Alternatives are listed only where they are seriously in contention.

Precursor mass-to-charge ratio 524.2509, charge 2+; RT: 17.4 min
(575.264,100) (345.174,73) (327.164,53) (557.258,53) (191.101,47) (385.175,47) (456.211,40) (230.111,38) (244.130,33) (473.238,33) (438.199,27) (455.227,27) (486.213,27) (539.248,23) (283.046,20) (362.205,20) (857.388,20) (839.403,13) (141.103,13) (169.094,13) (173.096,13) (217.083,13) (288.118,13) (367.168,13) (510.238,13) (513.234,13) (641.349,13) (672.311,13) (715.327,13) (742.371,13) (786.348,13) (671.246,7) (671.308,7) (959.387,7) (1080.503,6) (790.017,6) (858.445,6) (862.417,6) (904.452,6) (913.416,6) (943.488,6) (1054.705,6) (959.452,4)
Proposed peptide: SGVTQPATDTA, 99%
Modifications: none
Molecular formula: C42H70N12O19
Calculated monoisotopic mass: 1046.4880 Da
Bond coverage: 5 of 10
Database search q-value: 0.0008
Identified fragments:
| m/z | ion |
|---|---|
| 575.264 | y6 |
| 345.174 | b4 |
| 327.164 | b4-H2O |
| 557.258 | y6-H2O |
| 191.101 | y2 |
| 456.211 | b5-NH3 |
| 230.111 | TQ internal |
| 244.130 | b3 |
| 473.238 | b5 |
| 455.227 | b5-H2O |
| 857.388 | b9 |
| 839.403 | b9-H2O |
| 217.083 | TD internal |
| 288.118 | y3-H2O |
| 742.371 | b8 |
| 786.348 | y8-H2O |

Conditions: Species: Cicer arietinum. Phenol extraction with methanolic ammonium acetate precipitation, TFE-based in-solution trypsin digestion, TiO2 phosphopeptide enrichment; LC-MS/MS on TripleTOF 6600. Proteins were cut into peptides with trypsin. The instrument used was TripleTOF 6600.